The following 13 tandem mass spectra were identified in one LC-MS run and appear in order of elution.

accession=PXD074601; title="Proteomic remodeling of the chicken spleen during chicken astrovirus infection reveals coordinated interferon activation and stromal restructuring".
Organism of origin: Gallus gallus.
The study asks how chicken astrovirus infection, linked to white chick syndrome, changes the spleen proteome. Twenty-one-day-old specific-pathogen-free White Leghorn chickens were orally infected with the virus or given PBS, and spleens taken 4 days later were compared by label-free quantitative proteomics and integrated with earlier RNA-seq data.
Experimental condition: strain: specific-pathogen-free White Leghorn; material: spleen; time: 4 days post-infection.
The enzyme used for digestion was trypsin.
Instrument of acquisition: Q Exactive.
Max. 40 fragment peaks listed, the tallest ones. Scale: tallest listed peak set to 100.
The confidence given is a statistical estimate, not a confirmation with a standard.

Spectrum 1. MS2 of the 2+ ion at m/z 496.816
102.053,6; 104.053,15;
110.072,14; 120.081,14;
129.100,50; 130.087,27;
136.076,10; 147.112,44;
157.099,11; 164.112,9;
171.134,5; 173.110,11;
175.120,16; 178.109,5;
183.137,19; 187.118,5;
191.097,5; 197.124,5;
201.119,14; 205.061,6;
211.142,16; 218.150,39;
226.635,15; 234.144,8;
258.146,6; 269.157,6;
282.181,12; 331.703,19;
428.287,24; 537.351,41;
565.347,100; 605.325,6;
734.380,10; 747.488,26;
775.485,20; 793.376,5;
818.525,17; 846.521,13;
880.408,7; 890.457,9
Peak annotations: b5 (565.35), y1 (147.11), a5 (537.35), y2 (218.15), y1-NH3 (130.09), a7 (747.49), y4 (428.29), b7 (775.49), b6 2+ (331.70), a8 (818.53), internal PI (211.14), b4 2+ (226.64), b8 (846.52), internal PLA (282.18)
Candidates, best first:
* RTPPIPLAK (0.98)

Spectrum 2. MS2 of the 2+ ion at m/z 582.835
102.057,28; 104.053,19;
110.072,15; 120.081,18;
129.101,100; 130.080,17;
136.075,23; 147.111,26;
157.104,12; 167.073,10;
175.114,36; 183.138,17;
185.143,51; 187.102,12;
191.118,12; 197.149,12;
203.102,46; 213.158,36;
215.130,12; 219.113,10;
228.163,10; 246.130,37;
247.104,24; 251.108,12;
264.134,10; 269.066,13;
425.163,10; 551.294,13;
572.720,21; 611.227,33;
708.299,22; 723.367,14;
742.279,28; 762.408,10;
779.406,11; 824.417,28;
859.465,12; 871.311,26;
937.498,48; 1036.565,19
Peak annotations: y1-H2O (129.10), y9 (937.50), y8 (824.42), y1 (147.11), y10 (1036.57), immonium F (120.08), y7 (723.37)
Candidates, best first:
* KVLTSFGDAVK (0.95)
* KVLSSFGEAVK (0.05)
Another sequence also explains some of the peaks.

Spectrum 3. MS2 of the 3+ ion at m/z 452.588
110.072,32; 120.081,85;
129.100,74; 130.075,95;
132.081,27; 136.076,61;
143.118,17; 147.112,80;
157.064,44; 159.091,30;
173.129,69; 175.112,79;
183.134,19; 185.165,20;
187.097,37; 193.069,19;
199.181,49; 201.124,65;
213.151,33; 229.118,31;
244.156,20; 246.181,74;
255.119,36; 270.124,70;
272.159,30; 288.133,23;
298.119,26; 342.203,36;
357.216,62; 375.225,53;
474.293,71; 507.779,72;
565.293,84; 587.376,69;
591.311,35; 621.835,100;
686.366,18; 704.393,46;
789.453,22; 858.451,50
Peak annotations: y9 2+ (621.84), immonium F (120.08), y8 2+ (565.29), y7 2+ (507.78), immonium Y (136.08), y6 (858.45), a2 (199.18), b3 (342.20)
Candidates, best first:
* LIDRPIFYYR (0.99)

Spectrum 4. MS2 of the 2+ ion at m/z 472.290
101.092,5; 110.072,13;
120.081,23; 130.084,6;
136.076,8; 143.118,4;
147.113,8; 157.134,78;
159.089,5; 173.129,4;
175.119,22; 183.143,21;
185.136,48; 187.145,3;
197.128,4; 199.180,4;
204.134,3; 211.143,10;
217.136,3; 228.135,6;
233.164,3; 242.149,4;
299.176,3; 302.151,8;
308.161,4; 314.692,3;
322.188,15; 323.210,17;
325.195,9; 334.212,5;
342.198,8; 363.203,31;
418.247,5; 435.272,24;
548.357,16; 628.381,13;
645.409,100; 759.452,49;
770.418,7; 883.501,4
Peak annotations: y5 (645.41), a2 (157.13), y6 (759.45), y3 (435.27), immonium F (120.08), y1 (175.12), y5 2+ (323.21), y4 (548.36), y2 (322.19), y5-NH3 (628.38), internal PI (211.14), internal LN (228.14), y3-NH3 (418.25), y5-NH3 2+ (314.69), b3 (299.18)
Candidates, best first:
* ALNPILFR (0.99)

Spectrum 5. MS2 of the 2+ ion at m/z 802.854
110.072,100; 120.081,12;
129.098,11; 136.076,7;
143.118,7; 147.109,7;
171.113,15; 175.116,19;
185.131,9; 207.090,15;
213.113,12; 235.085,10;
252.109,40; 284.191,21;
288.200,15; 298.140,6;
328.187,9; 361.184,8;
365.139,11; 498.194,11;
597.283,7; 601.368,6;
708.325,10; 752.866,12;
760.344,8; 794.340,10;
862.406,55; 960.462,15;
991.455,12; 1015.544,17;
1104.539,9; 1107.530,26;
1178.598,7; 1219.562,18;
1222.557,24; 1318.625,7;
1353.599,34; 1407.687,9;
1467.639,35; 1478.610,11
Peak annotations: immonium H (110.07), b2 (252.11), y12 (1467.64), y11 (1353.60), y9 (1107.53), y10 (1222.56), y1 (175.12), y8 (960.46), immonium F (120.08), b3-H2O (365.14), b2-NH3 (235.09), precursor-NH3 2+ (794.34), y6 (760.34), y5 (597.28), immonium Y (136.08)
Candidates, best first:
* HNMDFVTYGMFSR (0.99)
Likely co-fragmented peptide: AVLVDLEPGTMDSVR/2 at m/z 801.41, with b2 (171.11), y8 (862.41), y9 (991.46), y10 (1104.54), y11 (1219.56), y12 (1318.63)

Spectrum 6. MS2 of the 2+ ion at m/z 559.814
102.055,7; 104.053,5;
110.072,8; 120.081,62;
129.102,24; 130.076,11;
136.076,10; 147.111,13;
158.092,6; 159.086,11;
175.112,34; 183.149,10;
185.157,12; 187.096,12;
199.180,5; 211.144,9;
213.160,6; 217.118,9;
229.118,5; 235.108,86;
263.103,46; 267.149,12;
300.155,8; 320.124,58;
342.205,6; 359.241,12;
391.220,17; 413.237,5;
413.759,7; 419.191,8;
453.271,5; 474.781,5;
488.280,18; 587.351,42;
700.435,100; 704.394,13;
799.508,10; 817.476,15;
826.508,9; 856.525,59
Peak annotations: y6 (700.44), a2 (235.11), immonium F (120.08), y8 (856.53), b3 (320.12), b2 (263.10), y5 (587.35), y4 (488.28), y3 (359.24), y7 (799.51), b4 (419.19), internal VEA (300.16), immonium E (102.06), internal VI (213.16), y1-NH3 (158.09), y6-NH3 2+ (342.21), internal VE (229.12), internal IVEA (413.24)
Candidates, best first:
* DFGVIVEALR (0.99)

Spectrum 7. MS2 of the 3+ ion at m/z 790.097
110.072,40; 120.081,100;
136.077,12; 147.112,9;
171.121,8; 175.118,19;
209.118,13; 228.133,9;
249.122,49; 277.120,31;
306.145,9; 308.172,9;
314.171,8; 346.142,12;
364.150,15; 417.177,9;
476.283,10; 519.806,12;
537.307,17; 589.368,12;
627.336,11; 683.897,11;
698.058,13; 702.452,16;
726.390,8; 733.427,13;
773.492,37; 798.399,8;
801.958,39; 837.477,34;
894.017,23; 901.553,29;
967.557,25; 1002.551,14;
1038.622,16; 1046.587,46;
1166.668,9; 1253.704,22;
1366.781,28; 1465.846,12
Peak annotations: immonium F (120.08), a2 (249.12), y19 2+ (1046.59), immonium H (110.07), y14 2+ (801.96), y7 (773.49), y15 2+ (837.48), b2 (277.12), y8 (901.55), y12 (1366.78), y17 2+ (967.56), y16 2+ (894.02), y11 (1253.70), y1 (175.12), y6 (702.45), b3 (364.15), y13 2+ (733.43), y19 3+ (698.06), y9 2+ (519.81), y5 (589.37), y13 (1465.85), b3-H2O (346.14), y12 2+ (683.90), y4 (476.28), b4-H2O (417.18), internal AHV (308.17), internal SAF (306.15), y10 (1166.67), b14 2+ (798.40)
Candidates, best first:
* FESAFLAHVLSQHQALLSTIR (0.99)

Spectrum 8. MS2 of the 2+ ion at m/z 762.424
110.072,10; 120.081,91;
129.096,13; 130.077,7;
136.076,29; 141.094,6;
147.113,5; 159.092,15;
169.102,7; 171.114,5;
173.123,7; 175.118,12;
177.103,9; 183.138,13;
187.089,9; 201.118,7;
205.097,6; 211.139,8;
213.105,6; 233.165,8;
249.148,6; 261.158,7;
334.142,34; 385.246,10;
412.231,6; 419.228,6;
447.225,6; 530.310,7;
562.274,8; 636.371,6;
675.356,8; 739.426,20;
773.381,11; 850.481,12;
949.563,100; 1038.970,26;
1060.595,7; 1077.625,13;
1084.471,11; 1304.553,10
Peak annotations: y8 (949.56), immonium F (120.08), b3 (334.14), y6 (739.43), immonium W (159.09), y9 (1077.63), y1 (175.12), internal FL-CO (233.17), y9-NH3 (1060.60), internal FL (261.16), b4 (447.23), a4 (419.23)
Candidates, best first:
* ADFLQPLPAWPIR (0.90)

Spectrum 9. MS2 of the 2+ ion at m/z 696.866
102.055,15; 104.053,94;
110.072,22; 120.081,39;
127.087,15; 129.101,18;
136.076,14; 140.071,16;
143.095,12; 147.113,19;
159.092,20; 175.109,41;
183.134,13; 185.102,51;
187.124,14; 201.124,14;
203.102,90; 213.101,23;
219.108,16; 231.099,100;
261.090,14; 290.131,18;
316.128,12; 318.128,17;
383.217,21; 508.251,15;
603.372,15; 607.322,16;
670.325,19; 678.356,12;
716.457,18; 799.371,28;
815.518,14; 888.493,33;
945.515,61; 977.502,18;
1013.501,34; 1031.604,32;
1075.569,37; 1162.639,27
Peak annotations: b2 (231.10), immonium M (104.05), a2 (203.10), y9 (1031.60), y10 (1162.64), y1 (147.11), y6 (716.46), y1-H2O (129.10), y5 (603.37), immonium E (102.06), y7 (815.52)
Candidates, best first:
* TEMSEVLTEILK (0.99)
Likely co-fragmented peptide: LGPDFC(mmts)ADIVTIETADHAR/3 at m/z 697.33, with y3 (383.22), y6 (670.33), y7 (799.37), y9 (1013.50)

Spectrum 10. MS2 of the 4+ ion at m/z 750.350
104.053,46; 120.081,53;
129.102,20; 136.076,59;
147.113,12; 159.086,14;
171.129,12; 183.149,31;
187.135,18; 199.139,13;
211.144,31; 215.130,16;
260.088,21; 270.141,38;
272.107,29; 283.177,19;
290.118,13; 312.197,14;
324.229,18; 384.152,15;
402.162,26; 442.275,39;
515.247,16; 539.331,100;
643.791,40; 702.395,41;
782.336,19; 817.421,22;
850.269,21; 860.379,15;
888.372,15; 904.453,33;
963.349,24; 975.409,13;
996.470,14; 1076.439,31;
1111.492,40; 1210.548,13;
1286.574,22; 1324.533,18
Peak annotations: y5 (539.33), immonium Y (136.08), immonium F (120.08), immonium M (104.05), y6 (702.40), y4 (442.28), y8 (904.45), internal IP (211.14), internal IP-CO (183.15), b5 (402.16), y7 (817.42), b3 (260.09), internal PGK (283.18), b6 (515.25), b9 (860.38), b5-H2O (384.15)
Candidates, best first:
* SGDAAIVDMIPGKPMC(mmts)VESFSDYPPLGR (0.90)

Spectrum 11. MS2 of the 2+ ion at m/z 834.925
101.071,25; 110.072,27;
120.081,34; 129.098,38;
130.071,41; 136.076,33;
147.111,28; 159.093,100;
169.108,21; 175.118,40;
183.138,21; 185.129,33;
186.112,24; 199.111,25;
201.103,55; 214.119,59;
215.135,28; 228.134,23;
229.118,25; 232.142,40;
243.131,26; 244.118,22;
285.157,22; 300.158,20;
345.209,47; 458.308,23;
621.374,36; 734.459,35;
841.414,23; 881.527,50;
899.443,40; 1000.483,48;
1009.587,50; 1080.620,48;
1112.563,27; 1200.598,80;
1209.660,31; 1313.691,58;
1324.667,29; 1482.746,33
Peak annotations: immonium W (159.09), y7 (881.53), y8 (1009.59), y9 (1080.62), y1 (175.12), y2 (232.14), y5 (621.37), y6 (734.46), immonium F (120.08), y13 (1482.75), immonium Y (136.08), y10 (1209.66), y11 (1324.67), immonium Q (101.07), y4 (458.31)
Candidates, best first:
* WGTDEAQFIYILGR (0.99)

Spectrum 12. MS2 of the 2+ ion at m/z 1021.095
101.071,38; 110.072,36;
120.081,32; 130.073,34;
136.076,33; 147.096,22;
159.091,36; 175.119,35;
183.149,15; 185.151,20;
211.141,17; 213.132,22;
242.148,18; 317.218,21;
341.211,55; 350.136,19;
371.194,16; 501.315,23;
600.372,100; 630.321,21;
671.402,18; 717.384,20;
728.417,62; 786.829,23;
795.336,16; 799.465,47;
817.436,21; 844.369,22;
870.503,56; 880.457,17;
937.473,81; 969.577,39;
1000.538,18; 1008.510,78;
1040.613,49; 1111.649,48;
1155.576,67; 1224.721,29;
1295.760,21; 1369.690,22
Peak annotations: y6 (600.37), y8 (728.42), y10 (870.50), y12 (1040.61), y13 (1111.65), y9 (799.47), y11 (969.58), immonium Q (101.07), immonium Y (136.08), y14 (1224.72), b7 (817.44), y3 (317.22), y15 (1295.76), y7 (671.40), internal AAV (242.15), internal QIE (371.19)
Candidates, best first:
* LVQIEYALAAVAAGAPSVGIK (0.90)
Likely co-fragmented peptide: AEPPQC(mmts)TSLAWSADGQTLFAGYTDNLVR/3 at m/z 1019.81, with y1 (175.12), y4 (501.32), y6 (717.38), y8 (937.47), y9 (1008.51), y10 (1155.58)

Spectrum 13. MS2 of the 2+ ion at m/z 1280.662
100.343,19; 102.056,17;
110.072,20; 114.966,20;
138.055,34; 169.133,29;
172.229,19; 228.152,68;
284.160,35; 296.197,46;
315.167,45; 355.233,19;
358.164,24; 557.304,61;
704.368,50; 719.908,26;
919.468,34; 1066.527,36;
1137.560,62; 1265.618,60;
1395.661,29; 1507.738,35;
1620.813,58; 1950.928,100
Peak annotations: y17 (1950.93), y10 (1137.56), y5 (557.30), y11 (1265.62), y14 (1620.81), y6 (704.37), internal PVV (296.20), b3 (315.17), y9 (1066.53), y13 (1507.74), internal SPV (284.16), y8 (919.47), immonium E (102.06)
Candidates, best first:
* NLSPVVSNELLEQAFSQFGPVER (0.90)